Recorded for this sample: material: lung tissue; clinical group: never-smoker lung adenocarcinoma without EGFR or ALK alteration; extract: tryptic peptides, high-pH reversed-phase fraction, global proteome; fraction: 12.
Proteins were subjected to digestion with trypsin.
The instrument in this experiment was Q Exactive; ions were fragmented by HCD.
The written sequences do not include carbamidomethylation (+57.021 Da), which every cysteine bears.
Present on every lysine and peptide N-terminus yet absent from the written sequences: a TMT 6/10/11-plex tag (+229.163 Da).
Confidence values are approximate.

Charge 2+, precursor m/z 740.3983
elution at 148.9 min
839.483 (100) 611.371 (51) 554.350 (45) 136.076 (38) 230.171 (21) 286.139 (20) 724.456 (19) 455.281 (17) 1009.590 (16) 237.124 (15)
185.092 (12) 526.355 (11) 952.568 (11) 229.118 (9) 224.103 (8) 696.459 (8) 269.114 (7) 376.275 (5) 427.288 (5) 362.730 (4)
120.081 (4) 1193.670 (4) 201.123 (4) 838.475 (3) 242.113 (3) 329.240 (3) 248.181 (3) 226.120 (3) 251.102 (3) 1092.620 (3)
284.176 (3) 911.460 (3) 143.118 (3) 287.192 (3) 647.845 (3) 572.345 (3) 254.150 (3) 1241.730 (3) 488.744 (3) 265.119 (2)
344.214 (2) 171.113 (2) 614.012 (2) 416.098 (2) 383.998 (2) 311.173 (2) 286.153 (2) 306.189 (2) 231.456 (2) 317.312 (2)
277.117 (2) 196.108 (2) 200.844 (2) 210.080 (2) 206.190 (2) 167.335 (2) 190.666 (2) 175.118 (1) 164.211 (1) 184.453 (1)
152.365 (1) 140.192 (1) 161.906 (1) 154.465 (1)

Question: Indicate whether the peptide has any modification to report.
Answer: No, none to report.

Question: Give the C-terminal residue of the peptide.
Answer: Serine, i.e. S.

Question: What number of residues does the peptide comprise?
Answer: 13 amino acid residues.

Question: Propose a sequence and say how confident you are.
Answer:
#1 GPAVGIDLGTTYS	confident

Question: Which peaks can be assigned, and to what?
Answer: 839.483 -> b(7), 611.371 -> b(5), 554.350 -> b(4), 136.076 -> Imm-Y, 230.171 -> intact tag, 286.139 -> int(GID), 724.456 -> b(6), 455.281 -> b(3), 1009.590 -> b(9), 237.124 -> int(TY-CO), 526.355 -> a(4), 952.568 -> b(8), 229.118 -> int(ID), 696.459 -> a(6), 269.114 -> y(2), 427.288 -> a(3), 1193.670 -> b(11)-H2O, 201.123 -> int(ID-CO), 251.102 -> y(2)-H2O, 1092.620 -> b(10)-H2O, 143.118 -> int(AV-CO), 287.192 -> b(1), 265.119 -> int(TY), 171.113 -> int(AV)

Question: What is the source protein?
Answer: Heat shock cognate 71 kDa protein (HSPA8, P11142), residues 4 to 16.